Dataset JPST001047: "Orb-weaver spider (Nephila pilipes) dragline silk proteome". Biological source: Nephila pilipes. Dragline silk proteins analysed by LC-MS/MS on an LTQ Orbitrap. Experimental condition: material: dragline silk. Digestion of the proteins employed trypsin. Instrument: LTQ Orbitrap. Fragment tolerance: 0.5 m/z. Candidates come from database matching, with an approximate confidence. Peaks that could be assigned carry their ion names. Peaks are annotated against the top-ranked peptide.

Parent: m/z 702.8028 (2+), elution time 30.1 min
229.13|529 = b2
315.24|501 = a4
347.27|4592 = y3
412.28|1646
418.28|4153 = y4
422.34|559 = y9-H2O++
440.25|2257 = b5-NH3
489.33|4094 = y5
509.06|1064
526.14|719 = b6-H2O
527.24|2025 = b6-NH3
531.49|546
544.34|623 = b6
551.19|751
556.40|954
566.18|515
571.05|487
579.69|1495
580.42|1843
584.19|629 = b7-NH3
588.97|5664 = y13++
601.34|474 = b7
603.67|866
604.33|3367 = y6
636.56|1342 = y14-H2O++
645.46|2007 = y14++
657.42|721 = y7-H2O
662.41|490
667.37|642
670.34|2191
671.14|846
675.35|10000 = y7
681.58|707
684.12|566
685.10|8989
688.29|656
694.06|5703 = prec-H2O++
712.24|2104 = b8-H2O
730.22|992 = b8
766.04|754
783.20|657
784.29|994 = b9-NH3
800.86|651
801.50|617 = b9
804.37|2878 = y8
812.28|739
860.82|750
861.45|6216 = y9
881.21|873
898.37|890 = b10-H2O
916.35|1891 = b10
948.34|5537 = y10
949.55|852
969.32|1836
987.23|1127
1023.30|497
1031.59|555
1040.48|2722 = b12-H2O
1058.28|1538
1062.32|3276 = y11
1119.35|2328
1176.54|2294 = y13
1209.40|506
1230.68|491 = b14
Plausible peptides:
1. N[+0.9840]LGGNSGEADAAGDR, 0.98
PTMs: deamidation on N1; Calculated monoisotopic mass: 1403.5913 Da; Explained intensity: 68%; Backbone bonds with an ion: 12 of 14; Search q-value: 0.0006; Protein: Major ampullate spidroin 1D variant 1 (MaSp1D1, A0A8X6QZ34); Protein positions: 239-253; Measured neutral mass: 1403.591 Da; Residues the ladder does not order: G13-D14